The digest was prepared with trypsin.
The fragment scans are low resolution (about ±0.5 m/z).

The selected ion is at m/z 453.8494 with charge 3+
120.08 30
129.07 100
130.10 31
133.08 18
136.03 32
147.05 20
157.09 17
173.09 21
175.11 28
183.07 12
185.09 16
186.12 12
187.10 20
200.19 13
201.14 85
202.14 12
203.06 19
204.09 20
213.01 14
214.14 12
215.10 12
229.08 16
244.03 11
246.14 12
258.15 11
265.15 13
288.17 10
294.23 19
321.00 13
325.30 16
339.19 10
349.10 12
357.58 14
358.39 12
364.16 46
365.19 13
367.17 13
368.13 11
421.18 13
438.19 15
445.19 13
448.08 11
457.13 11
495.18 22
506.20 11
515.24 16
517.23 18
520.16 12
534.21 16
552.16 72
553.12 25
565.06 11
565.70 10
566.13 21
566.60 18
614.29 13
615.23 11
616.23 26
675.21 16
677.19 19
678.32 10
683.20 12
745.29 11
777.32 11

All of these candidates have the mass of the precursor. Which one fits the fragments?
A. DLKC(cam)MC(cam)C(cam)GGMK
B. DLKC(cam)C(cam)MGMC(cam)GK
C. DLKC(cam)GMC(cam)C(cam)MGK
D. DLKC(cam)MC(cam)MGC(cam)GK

Result: B, DLKC(cam)C(cam)MGMC(cam)GK. The b and y ions that match come to 6 for A, 13 for B, 7 for C and 10 for D.

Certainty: firm
Matched peaks: 129.07 = y1-H2O | 147.05 = y1 | 187.10 = y2-NH3 | 201.14 = a2 | 204.09 = y2 | 229.08 = b2 | 339.19 = b3-H2O or b5^2 | 364.16 = y3 | 365.19 = y3 isotope | 495.18 = y4 | 517.23 = b4 | 552.16 = y5 | 553.12 = y5 isotope | 566.13 = y9^2 | 677.19 = b5 | 678.32 = b5 isotope | 683.20 = y6